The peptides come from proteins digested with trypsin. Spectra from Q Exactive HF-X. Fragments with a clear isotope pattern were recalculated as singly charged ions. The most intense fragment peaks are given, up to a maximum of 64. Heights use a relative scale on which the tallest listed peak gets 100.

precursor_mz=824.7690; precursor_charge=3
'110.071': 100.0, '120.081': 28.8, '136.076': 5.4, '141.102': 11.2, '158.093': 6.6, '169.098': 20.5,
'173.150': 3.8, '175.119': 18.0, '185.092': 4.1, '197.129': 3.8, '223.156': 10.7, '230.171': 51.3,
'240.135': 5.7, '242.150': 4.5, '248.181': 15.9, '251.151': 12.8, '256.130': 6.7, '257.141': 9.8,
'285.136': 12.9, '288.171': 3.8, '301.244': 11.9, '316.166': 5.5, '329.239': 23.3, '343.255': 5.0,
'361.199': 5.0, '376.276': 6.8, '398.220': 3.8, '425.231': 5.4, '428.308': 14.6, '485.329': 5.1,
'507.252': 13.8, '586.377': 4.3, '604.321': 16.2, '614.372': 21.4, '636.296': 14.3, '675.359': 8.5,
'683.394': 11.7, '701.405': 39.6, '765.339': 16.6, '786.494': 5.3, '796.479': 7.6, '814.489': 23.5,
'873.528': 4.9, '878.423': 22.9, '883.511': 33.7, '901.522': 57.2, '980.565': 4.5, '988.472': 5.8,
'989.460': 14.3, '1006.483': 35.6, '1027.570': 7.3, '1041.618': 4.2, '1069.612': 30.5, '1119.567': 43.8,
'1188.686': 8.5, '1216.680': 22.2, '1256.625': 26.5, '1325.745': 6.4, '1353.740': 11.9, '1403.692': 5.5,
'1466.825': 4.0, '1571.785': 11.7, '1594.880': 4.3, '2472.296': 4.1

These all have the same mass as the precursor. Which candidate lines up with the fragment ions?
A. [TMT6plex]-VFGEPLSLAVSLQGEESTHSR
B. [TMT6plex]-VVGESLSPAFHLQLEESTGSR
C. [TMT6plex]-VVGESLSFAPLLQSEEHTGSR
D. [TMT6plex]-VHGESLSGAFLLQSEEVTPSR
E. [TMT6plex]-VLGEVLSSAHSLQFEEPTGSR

Answer B: [TMT6plex]-VVGESLSPAFHLQLEESTGSR. Number of matched b and y ions: 2 for A, 22 for B, 11 for C, 2 for D and 2 for E.

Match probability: 99%
Peak identities: 110.071: immonium H, 120.081: immonium F, 141.102: internal PA-28, 158.093: y1-17, 169.098: internal PA, 175.119: y1, 185.092: internal SP, 223.156: internal HL-28, 230.171: whole tag, 242.150: internal LQ, 251.151: internal HL, 256.130: internal SPA, 257.141: internal FH-28, 285.136: internal FH, 301.244: a1, 316.166: internal PAF, 329.239: b1, 398.220: internal FHL, 428.308: b2, 485.329: b3, 507.252: y5, 586.377: a4, 614.372: b4, 636.296: y6, 683.394: b5-18, 701.405: b5, 765.339: y7, 786.494: a6, 796.479: b6-18, 814.489: b6, 873.528: a7, 878.423: y8, 883.511: b7-18, 901.522: b7, 980.565: b8-18, 988.472: y9-18, 989.460: y9-17, 1006.483: y9, 1041.618: a9, 1069.612: b9, 1119.567: y10, 1188.686: a10, 1216.680: b10, 1256.625: y11, 1325.745: a11, 1353.740: b11, 1403.692: y12, 1466.825: b12, 1571.785: y14, 1594.880: b13, 2472.296: prec